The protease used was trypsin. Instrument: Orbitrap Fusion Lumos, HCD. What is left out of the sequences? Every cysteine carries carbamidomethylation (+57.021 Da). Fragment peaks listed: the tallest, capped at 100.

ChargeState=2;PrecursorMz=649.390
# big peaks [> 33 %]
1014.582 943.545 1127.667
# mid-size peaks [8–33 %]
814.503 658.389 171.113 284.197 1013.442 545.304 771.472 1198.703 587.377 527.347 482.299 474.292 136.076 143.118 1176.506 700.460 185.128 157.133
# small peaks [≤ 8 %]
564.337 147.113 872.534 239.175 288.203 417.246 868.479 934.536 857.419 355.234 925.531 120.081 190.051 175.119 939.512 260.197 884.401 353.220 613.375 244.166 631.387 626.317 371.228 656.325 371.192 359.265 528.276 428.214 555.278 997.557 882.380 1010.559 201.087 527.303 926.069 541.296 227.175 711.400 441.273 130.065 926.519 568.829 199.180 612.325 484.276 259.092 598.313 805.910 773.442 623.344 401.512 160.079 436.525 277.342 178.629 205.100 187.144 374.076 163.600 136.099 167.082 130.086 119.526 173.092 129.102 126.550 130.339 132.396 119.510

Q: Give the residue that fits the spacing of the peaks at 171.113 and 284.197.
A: Spacing 113.084 -> leucine or isoleucine (L/I), residue mass 113.084.

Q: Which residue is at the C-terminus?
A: Lysine, i.e. K.

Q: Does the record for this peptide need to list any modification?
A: No, there is none to report.

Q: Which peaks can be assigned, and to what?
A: y1 +K at 147.113, y2 +I at 260.197, y3 +V at 359.265, y4 +D at 474.292, y5 +L at 587.377, y6 +L at 700.460, y7 +N at 814.503, y8 +E at 943.545, y9 +A at 1014.582, y10 +I at 1127.667, y10(2+) at 564.337, y11 +A at 1198.703, b2 +VA at 171.113, b3 +I at 284.197, b4 +A at 355.234, b5 +E at 484.276, b6 +N at 598.313, b7 +L at 711.400, b9 +LD at 939.512, y1-H2O at 129.102, y1-NH3 at 130.086, y8-H2O at 925.531, y8-NH3 at 926.519, y9-NH3 at 997.557, a2 at 143.118, int. AI-CO at 157.133, int. AE-CO at 173.092, int. AI at 185.128, int. LL-CO at 199.180, int. AE at 201.087, int. LL at 227.175, int. IAEN at 428.214, int. LLDV at 441.273

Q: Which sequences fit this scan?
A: VAIAENLLDVIK (confidence 99%)
Another precursor seems to contribute: TPEQVAEEEYLLQELR [z=3] - y1 at 175.119, y2 at 288.203, y3 at 417.246, y4 at 545.304, b5 at 555.278, b6 at 626.317, y5 at 658.389, y6 at 771.472, b8 at 884.401, y7 at 934.536, b9 at 1013.442, b10 at 1176.506